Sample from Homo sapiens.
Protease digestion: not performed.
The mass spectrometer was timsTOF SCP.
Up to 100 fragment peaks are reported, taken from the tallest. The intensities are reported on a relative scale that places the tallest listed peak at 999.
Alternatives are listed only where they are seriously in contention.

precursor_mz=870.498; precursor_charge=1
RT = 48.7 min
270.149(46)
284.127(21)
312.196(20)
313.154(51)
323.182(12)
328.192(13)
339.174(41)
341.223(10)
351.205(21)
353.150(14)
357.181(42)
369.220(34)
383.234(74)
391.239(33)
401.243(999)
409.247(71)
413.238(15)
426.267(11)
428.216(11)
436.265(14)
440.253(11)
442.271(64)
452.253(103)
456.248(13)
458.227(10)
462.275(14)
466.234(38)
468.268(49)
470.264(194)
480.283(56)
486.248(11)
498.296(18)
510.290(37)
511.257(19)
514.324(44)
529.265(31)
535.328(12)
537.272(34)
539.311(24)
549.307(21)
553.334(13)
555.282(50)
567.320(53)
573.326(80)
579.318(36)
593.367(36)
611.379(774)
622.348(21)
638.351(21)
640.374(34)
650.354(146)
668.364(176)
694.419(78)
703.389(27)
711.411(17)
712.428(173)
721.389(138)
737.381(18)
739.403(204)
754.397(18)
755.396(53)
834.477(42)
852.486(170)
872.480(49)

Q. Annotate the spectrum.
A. 270.149 is internal ATP | 312.196 is internal TPL | 339.174 is b4-H2O | 357.181 is b4 | 383.234 is y4-H2O | 401.243 is y4 | 409.247 is internal TPLP | 442.271 is a5 | 452.253 is b5-H2O | 470.264 is b5 | 480.283 is internal PLPTA | 514.324 is y5 | 549.307 is b6-H2O | 567.320 is b6 | 593.367 is y6-H2O | 611.379 is y6 | 640.374 is a7 | 650.354 is b7-H2O | 668.364 is b7 | 694.419 is y7-H2O | 711.411 is a8 | 712.428 is y7 | 721.389 is b8-H2O | 739.403 is b8 | 852.486 is p-H2O

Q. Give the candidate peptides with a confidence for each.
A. {"SATPLPTAL": "99%"}

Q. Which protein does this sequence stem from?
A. Interferon regulatory factor 2-binding protein 2 (IRF2BP2, Q7Z5L9), residues 195 to 203.

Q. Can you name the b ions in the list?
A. b4, b5, b6, b7 and b8.

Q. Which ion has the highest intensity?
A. The ion y4 gives the peak at m/z 401.243; it corresponds to the last 4 residues (PTAL), charge 1+.

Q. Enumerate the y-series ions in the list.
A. y4, y5, y6 and y7.